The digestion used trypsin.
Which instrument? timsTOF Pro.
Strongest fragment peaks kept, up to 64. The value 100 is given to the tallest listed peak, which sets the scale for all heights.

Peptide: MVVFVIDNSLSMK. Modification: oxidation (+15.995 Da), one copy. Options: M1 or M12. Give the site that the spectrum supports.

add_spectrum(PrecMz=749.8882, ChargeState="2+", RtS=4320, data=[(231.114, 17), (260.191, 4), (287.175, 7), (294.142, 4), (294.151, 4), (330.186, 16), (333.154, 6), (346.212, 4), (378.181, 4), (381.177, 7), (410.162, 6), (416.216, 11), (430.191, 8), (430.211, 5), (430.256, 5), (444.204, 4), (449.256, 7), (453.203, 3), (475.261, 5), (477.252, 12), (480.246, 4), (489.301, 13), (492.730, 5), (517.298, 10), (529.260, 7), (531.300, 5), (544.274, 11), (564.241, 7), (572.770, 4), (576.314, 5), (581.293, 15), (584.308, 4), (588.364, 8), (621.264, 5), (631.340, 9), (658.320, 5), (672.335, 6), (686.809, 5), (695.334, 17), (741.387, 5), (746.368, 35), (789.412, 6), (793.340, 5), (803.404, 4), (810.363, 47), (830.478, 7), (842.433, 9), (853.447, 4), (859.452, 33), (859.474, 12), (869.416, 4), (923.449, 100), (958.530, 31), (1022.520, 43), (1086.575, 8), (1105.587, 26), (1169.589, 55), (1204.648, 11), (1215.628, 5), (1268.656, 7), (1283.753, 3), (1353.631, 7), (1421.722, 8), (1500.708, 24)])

On the basis of y7 at 810.363, y8 at 923.449 and y10 at 1169.589, the site that fits is M12, not M1. The location is M12: MVVFVIDNSLSM(ox)K.

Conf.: confident
Fragment annotation: b2 at 231.114; y2 at 294.151; b3 at 330.186; internal VVF at 346.212; y3 at 381.177; internal IDNS at 430.191; a4 at 449.256; b4 at 477.252; y5-CH4SO at 517.298; b5 at 576.314; y5 at 581.293; y6-CH4SO at 631.340; y6 at 695.334; parent-NH3^2 at 741.387; y7-CH4SO at 746.368; y7-NH3 at 793.340; y7 at 810.363; y8-CH4SO at 859.452; y8 at 923.449; y9 at 1022.520; y10-CH4SO at 1105.587; y10 at 1169.589; y11-CH4SO at 1204.648; y11 at 1268.656